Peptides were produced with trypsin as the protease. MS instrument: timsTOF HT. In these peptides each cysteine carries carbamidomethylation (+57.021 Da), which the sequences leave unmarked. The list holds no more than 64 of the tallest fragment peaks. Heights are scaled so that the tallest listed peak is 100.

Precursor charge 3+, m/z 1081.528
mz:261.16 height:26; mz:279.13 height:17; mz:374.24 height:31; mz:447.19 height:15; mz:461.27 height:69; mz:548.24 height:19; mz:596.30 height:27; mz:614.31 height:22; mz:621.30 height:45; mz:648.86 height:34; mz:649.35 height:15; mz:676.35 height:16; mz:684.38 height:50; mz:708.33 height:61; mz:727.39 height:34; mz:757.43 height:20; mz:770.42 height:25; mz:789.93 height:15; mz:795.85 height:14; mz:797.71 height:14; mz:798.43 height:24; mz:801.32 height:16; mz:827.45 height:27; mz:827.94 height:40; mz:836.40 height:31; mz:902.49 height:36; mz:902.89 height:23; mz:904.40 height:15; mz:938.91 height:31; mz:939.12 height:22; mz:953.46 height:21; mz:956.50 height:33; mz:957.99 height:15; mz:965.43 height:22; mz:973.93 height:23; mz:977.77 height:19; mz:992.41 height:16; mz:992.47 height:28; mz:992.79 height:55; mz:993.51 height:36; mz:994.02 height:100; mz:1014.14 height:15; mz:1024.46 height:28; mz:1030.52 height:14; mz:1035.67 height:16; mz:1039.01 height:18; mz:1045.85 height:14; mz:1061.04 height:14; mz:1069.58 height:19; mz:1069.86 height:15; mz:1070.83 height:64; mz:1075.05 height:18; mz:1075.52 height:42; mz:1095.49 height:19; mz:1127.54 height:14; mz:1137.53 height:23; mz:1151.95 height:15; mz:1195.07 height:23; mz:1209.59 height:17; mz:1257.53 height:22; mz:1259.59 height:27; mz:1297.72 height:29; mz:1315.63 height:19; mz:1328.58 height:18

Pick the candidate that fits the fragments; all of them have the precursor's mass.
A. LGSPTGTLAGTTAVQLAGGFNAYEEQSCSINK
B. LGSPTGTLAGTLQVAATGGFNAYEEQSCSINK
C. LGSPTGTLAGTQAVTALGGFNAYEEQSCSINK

B, i.e. LGSPTGTLAGTLQVAATGGFNAYEEQSCSINK. b and y ions with a match: 13 for A, 16 for B and 13 for C.

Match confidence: 0.99
Labelled peaks:
  261.16 y2
  374.24 y3
  461.27 y4
  596.30 b7-H2O
  614.31 b7
  621.30 y5
  708.33 y6
  727.39 b8
  798.43 b9
  836.40 y7
  902.89 y16²⁺
  956.50 b11
  965.43 y8
  973.93 y18²⁺
  1069.58 b12
  1075.52 parent-H2O³⁺
  1257.53 y10
  1328.58 y11